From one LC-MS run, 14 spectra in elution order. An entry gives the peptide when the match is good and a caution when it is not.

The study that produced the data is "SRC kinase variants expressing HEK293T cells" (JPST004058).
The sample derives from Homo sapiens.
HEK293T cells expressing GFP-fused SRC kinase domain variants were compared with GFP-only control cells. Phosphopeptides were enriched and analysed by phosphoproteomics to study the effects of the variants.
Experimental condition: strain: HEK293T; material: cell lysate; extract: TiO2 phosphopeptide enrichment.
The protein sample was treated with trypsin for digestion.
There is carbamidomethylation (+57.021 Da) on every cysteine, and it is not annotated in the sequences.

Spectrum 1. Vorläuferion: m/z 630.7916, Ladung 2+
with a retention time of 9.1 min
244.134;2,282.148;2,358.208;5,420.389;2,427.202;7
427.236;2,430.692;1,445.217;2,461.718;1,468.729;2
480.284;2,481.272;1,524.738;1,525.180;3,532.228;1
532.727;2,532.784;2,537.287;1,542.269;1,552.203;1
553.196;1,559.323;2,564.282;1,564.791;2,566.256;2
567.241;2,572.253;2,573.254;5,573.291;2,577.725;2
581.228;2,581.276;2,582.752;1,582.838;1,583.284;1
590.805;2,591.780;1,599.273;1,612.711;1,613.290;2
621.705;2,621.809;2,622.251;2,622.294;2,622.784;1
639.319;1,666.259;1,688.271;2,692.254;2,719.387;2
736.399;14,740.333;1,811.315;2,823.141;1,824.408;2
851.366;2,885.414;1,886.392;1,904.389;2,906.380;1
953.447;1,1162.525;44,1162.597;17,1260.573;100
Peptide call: RNSSPPPS[Phospho]PNK
Match confidence: very likely, 85%
Lower-ranked matches: -
Chemical formula: C49H82N17O20P
Calculated mass: 1259.5660 Da
Protein: Plasma membrane calcium-transporting ATPase 1 (ATP2B1, P20020)
Order not fixed by the main ion series: R1-S4, P7-S8, P9-K11
Annotated peaks:
- 358.208: y3
- 622.251: y5
- 445.217: b4
- 542.269: b5
- 639.319: b6
- 244.134: y2-NH3
- 427.236: y4-H3PO4
- 427.202: b4-H2O
- 622.294: b6-NH3
- 1260.573: parent

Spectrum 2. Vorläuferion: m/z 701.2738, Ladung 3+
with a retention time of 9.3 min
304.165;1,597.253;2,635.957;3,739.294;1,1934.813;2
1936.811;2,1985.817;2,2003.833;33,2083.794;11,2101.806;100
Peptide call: S[Phospho]PAECREEHSKT[Phospho]PEER
Match confidence: toss-up, 45%
Lower-ranked matches: S[Phospho]PAECREEHS[Phospho]KTPEER, long shot, 10%
Localization is not certain.
Annotated peaks for the first candidate:
- 304.165: y2
- 1934.813: y15
- 2101.806: parent

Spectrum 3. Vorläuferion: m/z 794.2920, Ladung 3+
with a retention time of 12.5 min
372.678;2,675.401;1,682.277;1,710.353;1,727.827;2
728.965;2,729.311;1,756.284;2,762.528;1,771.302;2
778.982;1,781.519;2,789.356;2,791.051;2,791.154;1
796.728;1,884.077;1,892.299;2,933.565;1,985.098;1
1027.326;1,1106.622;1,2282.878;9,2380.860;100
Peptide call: NKEES[Phospho]SDDEDKES[Phospho]EEEPPK
Match confidence: long shot, 30%
Lower-ranked matches: NKEESS[Phospho]DDEDKES[Phospho]EEEPPK, long shot, 25%
Localization is not certain.
Annotated peaks for the first candidate:
- 756.284: y12²⁺
- 2380.860: parent

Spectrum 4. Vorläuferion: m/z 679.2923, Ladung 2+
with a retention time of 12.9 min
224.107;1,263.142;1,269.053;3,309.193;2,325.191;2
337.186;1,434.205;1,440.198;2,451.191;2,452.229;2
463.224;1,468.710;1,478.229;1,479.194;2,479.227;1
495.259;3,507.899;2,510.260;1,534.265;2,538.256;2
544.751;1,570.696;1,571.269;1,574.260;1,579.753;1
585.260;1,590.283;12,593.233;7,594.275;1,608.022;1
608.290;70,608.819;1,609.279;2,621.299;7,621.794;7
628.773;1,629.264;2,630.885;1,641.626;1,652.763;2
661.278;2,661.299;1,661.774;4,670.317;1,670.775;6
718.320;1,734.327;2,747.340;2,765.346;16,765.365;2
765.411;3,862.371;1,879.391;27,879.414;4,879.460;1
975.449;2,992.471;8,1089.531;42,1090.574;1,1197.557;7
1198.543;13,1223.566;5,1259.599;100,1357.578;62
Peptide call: TS[Phospho]PLNSSGSSQGR
Match confidence: very likely, 90%
Lower-ranked matches: T[Phospho]SPLNSSGSSQGR, long shot, 10%
Localization is not certain.
Chemical formula: C49H85N18O25P
Calculated mass: 1356.5671 Da
Protein: Poly(A) polymerase alpha (PAPOLA, P51003)
Order not fixed by the main ion series: S6-G8, S9-R13
Annotated peaks for the first candidate:
- 534.265: y5
- 765.346: y8
- 879.391: y9
- 440.198: y9²⁺
- 992.471: y10
- 1089.531: y11
- 628.773: y12²⁺
- 269.053: b2
- 479.194: b4
- 593.233: b5
- 574.260: y6-NH3
- 661.299: y7-NH3
- 747.340: y8-H2O
- 862.371: y9-NH3
- 975.449: y10-NH3
- 495.259: b5-H3PO4
- 670.775: parent-NH3²⁺
- 1357.578: parent

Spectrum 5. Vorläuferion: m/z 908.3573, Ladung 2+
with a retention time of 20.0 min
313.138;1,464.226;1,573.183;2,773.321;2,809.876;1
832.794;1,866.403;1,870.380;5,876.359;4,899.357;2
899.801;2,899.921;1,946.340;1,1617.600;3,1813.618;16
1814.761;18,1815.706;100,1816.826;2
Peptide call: TPMY[Phospho]GSQTPM[Oxidation]YGSGSR
Match confidence: likely, 80%
Lower-ranked matches: -
Annotated peaks:
- 773.321: y7
- 870.380: y8
- 1617.600: y14
- 573.183: b4
- 946.340: b8
- 876.359: parent-CH4SO²⁺
- 899.357: parent-H2O²⁺
- 1815.706: parent

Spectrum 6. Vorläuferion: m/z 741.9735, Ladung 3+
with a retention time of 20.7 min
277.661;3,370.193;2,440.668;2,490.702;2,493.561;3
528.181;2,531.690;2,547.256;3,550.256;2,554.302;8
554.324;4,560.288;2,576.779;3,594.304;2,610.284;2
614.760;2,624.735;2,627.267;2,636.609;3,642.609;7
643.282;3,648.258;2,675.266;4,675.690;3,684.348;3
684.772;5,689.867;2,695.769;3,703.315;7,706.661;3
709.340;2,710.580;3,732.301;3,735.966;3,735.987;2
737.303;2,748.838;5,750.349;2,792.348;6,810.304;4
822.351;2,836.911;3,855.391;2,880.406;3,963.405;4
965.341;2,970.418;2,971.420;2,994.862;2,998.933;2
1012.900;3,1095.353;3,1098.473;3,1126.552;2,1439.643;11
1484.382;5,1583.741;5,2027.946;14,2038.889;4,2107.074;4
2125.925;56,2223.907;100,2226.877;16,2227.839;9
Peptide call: SLS[Phospho]SGESGPGSPTHSHSLS[Phospho]PR
Match confidence: long shot, 25%
Lower-ranked matches: SLSS[Phospho]GESGPGSPTHSHSLS[Phospho]PR, long shot, 20%; SLS[Phospho]SGESGPGSPTHSHS[Phospho]LSPR, long shot, 5%; SLSS[Phospho]GESGPGSPTHSHS[Phospho]LSPR, long shot, 5%
Localization is not certain.
Annotated peaks for the first candidate:
- 643.282: y11²⁺
- 1439.643: y13
- 748.838: y14²⁺
- 792.348: y15²⁺
- 675.266: y19³⁺
- 594.304: y11-H3PO4²⁺
- 963.405: y19-H3PO4²⁺
- 2038.889: y20-H3PO4
- 735.966: parent-H2O³⁺
- 2223.907: parent

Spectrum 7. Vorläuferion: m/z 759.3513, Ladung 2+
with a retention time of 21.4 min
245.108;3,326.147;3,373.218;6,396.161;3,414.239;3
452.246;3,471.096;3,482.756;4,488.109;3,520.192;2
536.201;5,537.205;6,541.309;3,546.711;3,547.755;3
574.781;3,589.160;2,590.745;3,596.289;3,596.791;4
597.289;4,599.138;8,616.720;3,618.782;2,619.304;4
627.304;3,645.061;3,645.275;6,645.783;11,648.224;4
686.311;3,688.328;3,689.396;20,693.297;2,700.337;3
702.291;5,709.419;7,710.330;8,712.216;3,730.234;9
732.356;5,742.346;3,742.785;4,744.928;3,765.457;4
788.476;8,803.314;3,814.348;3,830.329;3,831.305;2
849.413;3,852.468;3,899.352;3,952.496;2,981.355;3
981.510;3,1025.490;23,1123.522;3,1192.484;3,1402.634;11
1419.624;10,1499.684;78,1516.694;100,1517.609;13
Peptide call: EDY[Phospho]ELVSTKPTR
Match confidence: very likely, 90%
Lower-ranked matches: -
Chemical formula: C62H101N16O26P
Calculated mass: 1516.6811 Da
Protein: Receptor-interacting serine/threonine-protein kinase 2 (RIPK2, O43353)
Order not fixed by the main ion series: E1-Y3, E4-L5, S7-K9, P10-R12
Annotated peaks:
- 373.218: y3
- 689.396: y6
- 788.476: y7
- 488.109: b3
- 730.234: b5
- 686.311: y11-NH3²⁺
- 599.138: b4-H2O
- 712.216: b5-H2O

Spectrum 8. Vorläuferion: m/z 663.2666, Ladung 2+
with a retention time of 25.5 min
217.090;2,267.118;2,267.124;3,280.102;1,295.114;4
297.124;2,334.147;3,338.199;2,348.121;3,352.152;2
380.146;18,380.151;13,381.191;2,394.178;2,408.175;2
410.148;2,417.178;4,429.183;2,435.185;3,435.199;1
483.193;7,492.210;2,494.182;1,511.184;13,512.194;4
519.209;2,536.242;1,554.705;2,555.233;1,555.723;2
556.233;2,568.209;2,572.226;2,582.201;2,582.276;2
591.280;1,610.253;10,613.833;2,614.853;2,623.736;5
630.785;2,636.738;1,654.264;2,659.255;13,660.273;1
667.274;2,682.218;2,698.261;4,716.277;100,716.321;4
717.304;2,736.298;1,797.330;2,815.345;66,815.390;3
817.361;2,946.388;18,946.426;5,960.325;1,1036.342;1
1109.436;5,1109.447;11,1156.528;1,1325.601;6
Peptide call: TDYMVGSY[Phospho]GPR
Match confidence: near certain, 99%
Lower-ranked matches: -
Chemical formula: C54H81N14O21PS
Calculated mass: 1324.5159 Da
Protein: Rho GDP-dissociation inhibitor 1 (ARHGDIA, P52565)
Order not fixed by the main ion series: T1-D2, Y8-R11
Annotated peaks:
- 572.226: y4
- 659.255: y5
- 716.277: y6
- 815.345: y7
- 408.175: y7²⁺
- 946.388: y8
- 1109.447: y9
- 555.233: y9²⁺
- 380.146: b3
- 511.184: b4
- 610.253: b5
- 667.274: b6
- 698.261: y6-H2O
- 797.330: y7-H2O
- 736.298: b7-H2O
- 1036.342: b9-H2O
- 352.152: a3
- 483.193: a4
- 654.264: parent-H2O²⁺
- 394.178: int(YMV)

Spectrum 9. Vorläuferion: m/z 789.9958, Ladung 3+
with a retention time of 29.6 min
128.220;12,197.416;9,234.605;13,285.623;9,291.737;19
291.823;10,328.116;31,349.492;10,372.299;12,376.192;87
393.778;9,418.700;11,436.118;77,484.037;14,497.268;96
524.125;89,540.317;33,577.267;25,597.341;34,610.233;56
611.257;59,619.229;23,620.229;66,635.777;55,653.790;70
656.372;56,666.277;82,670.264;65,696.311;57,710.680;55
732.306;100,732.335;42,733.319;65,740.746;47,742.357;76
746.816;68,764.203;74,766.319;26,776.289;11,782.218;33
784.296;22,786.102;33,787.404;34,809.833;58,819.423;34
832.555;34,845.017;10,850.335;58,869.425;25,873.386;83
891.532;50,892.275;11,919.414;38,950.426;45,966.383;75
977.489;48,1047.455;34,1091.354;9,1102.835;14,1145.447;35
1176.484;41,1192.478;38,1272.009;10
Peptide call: VLQAQGSS[Phospho]DPEEESVLY[Phospho]SNR
Match confidence: toss-up, 55%
Lower-ranked matches: VLQAQGS[Phospho]SDPEEESVLY[Phospho]SNR, long shot, 30%
Localization is not certain.
Protein: Mitochondrial import receptor subunit TOM34 (TOMM34, Q15785)
Annotated peaks for the first candidate:
- 376.192: y3
- 619.229: y4
- 732.306: y5
- 1047.455: y8
- 1176.484: y9
- 540.317: b5
- 597.341: b6
- 966.383: b9
- 1192.478: b11

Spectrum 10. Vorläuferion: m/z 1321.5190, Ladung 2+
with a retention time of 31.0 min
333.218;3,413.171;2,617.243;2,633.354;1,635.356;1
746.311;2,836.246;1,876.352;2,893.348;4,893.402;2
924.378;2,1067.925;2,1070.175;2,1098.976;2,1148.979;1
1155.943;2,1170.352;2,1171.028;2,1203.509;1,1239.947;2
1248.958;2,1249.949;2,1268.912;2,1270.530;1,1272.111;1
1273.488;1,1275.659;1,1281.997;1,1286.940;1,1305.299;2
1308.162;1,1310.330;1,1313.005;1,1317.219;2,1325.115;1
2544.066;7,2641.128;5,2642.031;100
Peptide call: ETDEAAFEPDYNESDS[Phospho]ESNVSVK
Match confidence: long shot, 20%
Lower-ranked matches: ETDEAAFEPDY[Phospho]NESDSESNVSVK, long shot, 20%; ETDEAAFEPDYNES[Phospho]DSESNVSVK, long shot, 20%
Localization is not certain.
Annotated peaks for the first candidate:
- 333.218: y3
- 633.354: y6
- 1148.979: y20²⁺
- 617.243: b6
- 893.348: b8
- 746.311: b7-H2O
- 1313.005: parent-NH3²⁺
- 2642.031: parent

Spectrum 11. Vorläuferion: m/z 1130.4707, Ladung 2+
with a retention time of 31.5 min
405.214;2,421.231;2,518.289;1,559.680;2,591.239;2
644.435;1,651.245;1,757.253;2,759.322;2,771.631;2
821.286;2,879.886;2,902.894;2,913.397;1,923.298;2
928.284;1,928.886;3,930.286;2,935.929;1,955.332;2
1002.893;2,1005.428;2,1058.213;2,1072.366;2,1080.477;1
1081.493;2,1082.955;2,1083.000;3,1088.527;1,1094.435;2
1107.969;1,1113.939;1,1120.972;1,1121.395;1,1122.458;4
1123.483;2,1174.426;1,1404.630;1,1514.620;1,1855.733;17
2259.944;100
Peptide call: QYLPGNEQGVACSGS[Phospho]DPSWK
Match confidence: toss-up, 40%
Lower-ranked matches: QYLPGNEQGVACSGSDPS[Phospho]WK, long shot, 35%; QYLPGNEQGVACS[Phospho]GSDPSWK, long shot, 10%
Localization is not certain.
Protein: Probable cytosolic iron-sulfur protein assembly protein CIAO1 (CIAO1, O76071)
Annotated peaks for the first candidate:
- 1174.426: y10
- 1855.733: y17
- 405.214: b3
- 1404.630: b13
- 1005.428: y9-H3PO4
- 935.929: y18-H3PO4²⁺
- 913.397: b8-NH3
- 1081.493: parent-H3PO4²⁺
- 2259.944: parent

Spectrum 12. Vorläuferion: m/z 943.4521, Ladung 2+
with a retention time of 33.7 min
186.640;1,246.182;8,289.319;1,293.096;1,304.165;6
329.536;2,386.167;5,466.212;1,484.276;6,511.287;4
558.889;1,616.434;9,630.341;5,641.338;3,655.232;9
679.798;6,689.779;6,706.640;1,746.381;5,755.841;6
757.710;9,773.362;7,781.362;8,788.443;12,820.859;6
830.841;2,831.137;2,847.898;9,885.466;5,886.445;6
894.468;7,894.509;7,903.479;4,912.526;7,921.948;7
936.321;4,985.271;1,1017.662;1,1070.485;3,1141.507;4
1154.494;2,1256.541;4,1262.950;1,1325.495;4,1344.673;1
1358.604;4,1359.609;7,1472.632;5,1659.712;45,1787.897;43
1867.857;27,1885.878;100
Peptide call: LITSNTDAS[Phospho]DGDSVALVK
Match confidence: very likely, 85%
Lower-ranked matches: -
Chemical formula: C75H129N20O34P
Calculated mass: 1884.8718 Da
Protein: Golgin subfamily B member 1 (GOLGB1, Q14789)
Order not fixed by the main ion series: T3-T6, G11-L16, V17-K18
Annotated peaks:
- 246.182: y2
- 788.443: y8
- 903.479: y9
- 1070.485: y10
- 1141.507: y11
- 1256.541: y12
- 1659.712: y16
- 630.341: b6
- 885.466: y9-H2O
- 886.445: y9-NH3
- 781.362: y16-H3PO4²⁺
- 511.287: b5-H2O
- 1358.604: b14-H3PO4
- 894.468: parent-H3PO4²⁺
- 1885.878: parent
- 1359.609: b14-H3PO4+i

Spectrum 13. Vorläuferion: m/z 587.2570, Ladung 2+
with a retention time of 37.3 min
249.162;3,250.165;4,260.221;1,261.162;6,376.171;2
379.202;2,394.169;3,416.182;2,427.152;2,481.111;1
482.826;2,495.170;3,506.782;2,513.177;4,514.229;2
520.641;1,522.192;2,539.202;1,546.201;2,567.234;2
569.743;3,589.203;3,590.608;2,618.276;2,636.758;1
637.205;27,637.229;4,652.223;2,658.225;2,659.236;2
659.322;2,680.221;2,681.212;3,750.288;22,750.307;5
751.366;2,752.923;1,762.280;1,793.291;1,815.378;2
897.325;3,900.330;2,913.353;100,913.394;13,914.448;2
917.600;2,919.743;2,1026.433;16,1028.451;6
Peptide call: FLYLY[Phospho]CSK
Match confidence: very likely, 95%
Lower-ranked matches: FLYLYCS[Phospho]K, long shot, 5%
Localization is not certain.
Chemical formula: C53H77N10O16PS
Calculated mass: 1172.4977 Da
Protein: Autophagy-related protein 2 homolog B (ATG2B, Q96BY7)
Order not fixed by the main ion series: C6-K8
Annotated peaks for the first candidate:
- 394.169: y3
- 637.205: y4
- 750.288: y5
- 913.353: y6
- 1026.433: y7
- 261.162: b2

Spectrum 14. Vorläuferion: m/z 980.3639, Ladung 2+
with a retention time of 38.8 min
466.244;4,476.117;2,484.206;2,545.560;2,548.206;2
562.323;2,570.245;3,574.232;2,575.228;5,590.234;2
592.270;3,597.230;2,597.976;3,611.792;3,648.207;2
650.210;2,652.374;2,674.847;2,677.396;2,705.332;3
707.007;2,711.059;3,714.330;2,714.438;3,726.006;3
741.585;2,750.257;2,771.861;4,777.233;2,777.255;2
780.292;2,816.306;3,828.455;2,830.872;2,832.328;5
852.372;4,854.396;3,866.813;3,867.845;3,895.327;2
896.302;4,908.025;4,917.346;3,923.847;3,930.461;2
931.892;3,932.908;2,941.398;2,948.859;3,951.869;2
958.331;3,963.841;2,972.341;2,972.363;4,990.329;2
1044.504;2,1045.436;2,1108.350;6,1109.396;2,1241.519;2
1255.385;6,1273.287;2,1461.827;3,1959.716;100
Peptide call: GLCNFLM[Oxidation]SDEEY[Phospho]DDR
Match confidence: very likely, 90%
Lower-ranked matches: -
Chemical formula: C77H115N20O34PS2
Calculated mass: 1958.7064 Da
Protein: General transcription factor 3C polypeptide 4 (GTF3C4, Q9UKN8)
Order not fixed by the main ion series: G1-L6, S8-E10, Y12-R15
Annotated peaks:
- 648.207: y4
- 777.255: y5
- 1108.350: y8
- 1255.385: y9
- 705.332: b6
- 852.372: b7
- 575.228: b5-NH3
- 1959.716: parent